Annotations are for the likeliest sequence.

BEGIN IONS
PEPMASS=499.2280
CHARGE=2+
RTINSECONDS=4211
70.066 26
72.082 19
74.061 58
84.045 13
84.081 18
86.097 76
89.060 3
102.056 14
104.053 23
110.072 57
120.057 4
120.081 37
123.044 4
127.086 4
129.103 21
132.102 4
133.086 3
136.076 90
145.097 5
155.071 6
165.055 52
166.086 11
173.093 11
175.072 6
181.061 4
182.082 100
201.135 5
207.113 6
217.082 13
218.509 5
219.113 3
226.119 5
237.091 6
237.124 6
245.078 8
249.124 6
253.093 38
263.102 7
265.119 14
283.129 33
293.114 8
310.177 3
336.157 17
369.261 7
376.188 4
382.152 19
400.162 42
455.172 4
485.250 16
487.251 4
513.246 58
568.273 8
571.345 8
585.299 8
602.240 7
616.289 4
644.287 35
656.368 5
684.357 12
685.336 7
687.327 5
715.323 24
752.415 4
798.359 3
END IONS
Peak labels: [(182.082, "y1"), (283.129, "y2"), (253.093, "b2"), (400.162, "b3"), (513.246, "b4"), (644.287, "b5"), (715.323, "b6"), (265.119, "y2-18"), (336.157, "y3-18"), (382.152, "b3-18"), (798.359, "b7-18"), (485.250, "a4"), (616.289, "a5"), (687.327, "a6"), (145.097, "int(AT-28)"), (173.093, "int(AT)"), (263.102, "int(DF)"), (376.188, "int(DFI)"), (74.061, "immonium T"), (86.097, "immonium L/I"), (104.053, "immonium M"), (110.072, "immonium H"), (120.081, "immonium F"), (136.076, "immonium Y")]
Best hit: HDFIMATY
How sure: 0.99
Alternative assignments: none in contention
Modified residues: none
Chemical formula: C46H64N10O13S
Mass error: +4.0 ppm
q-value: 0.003
Residues the ladder does not order: H1-D2

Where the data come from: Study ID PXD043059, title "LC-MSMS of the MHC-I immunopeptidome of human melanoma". The sample was sourced from Homo sapiens. Sample conditions: extract: MHC class I immunoprecipitated peptides. There was no protease digestion in this experiment. Data acquired on orbitrap.